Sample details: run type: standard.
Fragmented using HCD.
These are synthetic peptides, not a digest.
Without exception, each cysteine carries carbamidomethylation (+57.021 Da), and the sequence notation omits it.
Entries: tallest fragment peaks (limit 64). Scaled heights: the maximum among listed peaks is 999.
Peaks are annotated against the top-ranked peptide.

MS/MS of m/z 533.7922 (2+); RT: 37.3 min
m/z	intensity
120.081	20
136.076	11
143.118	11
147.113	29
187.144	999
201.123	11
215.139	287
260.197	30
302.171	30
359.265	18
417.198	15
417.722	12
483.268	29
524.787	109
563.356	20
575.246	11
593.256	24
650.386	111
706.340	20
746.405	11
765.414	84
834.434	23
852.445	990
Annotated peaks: {"a2": 187.14, "y8": 852.45, "b2": 215.14, "y6": 650.39, "p-H2O++": 524.79, "y7": 765.41, "b3": 302.17, "y2": 260.20, "y1": 147.11, "y9++": 483.27, "y8-H2O": 834.43, "imm(F)": 120.08, "y5": 563.36, "y3": 359.27, "b4": 417.20, "y8-H2O++": 417.72, "internal IS": 201.12}
Top hit: TISDSGFVLK
Reliability: 0.99
Lower-ranked matches: -
Measured neutral mass: 1065.570 Da
Stretches of unproven order: G6-F7